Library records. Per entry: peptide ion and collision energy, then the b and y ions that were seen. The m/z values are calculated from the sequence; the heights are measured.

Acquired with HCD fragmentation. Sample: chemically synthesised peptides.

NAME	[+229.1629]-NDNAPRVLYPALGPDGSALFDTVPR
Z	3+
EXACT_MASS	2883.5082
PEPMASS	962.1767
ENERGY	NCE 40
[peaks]
175.119, 20 = y1
272.172, 42 = y2
344.213, 11 = b1
371.240, 9 = y3
449.241, 18 = b6(2+)
459.240, 42 = b2
472.288, 100 = y4
498.775, 6 = b7(2+)
555.317, 12 = b8(2+)
573.283, 20 = b3
587.315, 10 = y5
636.849, 23 = b9(2+)
644.320, 39 = b4
685.375, 19 = b10(2+)
720.893, 36 = b11(2+)
734.383, 14 = y6
741.373, 3 = b5
758.394, 5 = y15(2+)
777.435, 24 = b12(2+)
805.946, 22 = b13(2+)
847.467, 11 = y7
897.474, 3 = b6
911.986, 17 = b15(2+)
918.504, 14 = y8
940.497, 5 = b16(2+)
984.013, 11 = b17(2+)
996.542, 4 = b7
1005.536, 13 = y9
1019.531, 9 = b18(2+)
1062.558, 68 = y10
1076.073, 4 = b19(2+)
1109.626, 3 = b8
1121.105, 2 = y21(2+)
1177.585, 13 = y11
1207.121, 4 = b21(2+)
1213.645, 11 = y23(2+)
1257.645, 4 = b22(2+)
1272.690, 11 = b9
1274.638, 14 = y12
1331.659, 23 = y13
1369.743, 3 = b10
1440.780, 6 = b11
1444.743, 6 = y14
1515.780, 3 = y15
1610.885, 3 = b13
1612.833, 12 = y16

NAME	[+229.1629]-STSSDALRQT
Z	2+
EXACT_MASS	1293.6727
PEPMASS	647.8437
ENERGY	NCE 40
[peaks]
120.066, 4 = y1
248.124, 6 = y2
317.202, 23 = b1
404.225, 9 = y3
418.250, 8 = b2
439.222, 2 = y8(2+)
505.282, 10 = b3
517.309, 4 = y4
524.285, 38 = b8(2+)
588.346, 72 = y5
592.314, 9 = b4
703.373, 3 = y6
707.341, 100 = b5
778.378, 53 = b6
790.405, 4 = y7
877.437, 6 = y8
891.462, 18 = b7
978.485, 6 = y9

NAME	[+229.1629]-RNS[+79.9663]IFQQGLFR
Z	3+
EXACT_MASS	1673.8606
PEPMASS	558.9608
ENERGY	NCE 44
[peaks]
175.119, 100 = y1
193.639, 57 = b1(2+)
250.661, 44 = b2(2+)
322.187, 23 = y2
334.160, 11 = b3(2+)
386.271, 12 = b1
435.271, 9 = y3
464.236, 5 = b5(2+)
492.293, 53 = y4
500.314, 7 = b2
528.265, 6 = b6(2+)
620.352, 40 = y5
620.805, 2 = b8(2+)
748.410, 27 = y6
895.478, 26 = y7
1008.562, 8 = y8

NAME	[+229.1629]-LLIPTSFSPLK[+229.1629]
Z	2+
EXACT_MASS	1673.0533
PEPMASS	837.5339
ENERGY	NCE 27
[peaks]
343.254, 13 = b1
376.276, 7 = y1
456.338, 28 = b2
553.326, 5 = y8(2+)
569.422, 100 = b3
586.413, 11 = y3
609.868, 2 = y9(2+)
673.445, 6 = y4
767.523, 2 = b5
820.513, 4 = y5
854.555, 3 = b6
907.545, 2 = y6
1001.623, 3 = b7
1008.593, 3 = y7
1088.655, 5 = b8
1105.646, 92 = y8
1218.729, 11 = y9
1298.792, 3 = b10
1331.814, 8 = y10

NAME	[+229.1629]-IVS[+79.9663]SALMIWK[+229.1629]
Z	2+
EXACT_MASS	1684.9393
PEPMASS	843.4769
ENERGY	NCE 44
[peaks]
343.254, 100 = b1
376.276, 86 = y1
442.323, 26 = b2
562.355, 63 = y2
675.439, 21 = y3
806.480, 16 = y4
919.564, 5 = y5
990.601, 5 = y6

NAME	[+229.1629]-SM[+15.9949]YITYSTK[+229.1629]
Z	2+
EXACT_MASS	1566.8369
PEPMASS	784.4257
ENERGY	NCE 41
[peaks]
317.202, 100 = b1
376.276, 97 = y1
464.238, 25 = b2
477.323, 60 = y2
564.355, 76 = y3
627.301, 19 = b3
727.419, 82 = y4
740.385, 10 = b4
828.466, 69 = y5
841.433, 7 = b5
941.551, 25 = y6
1004.496, 1 = b6
1104.614, 15 = y7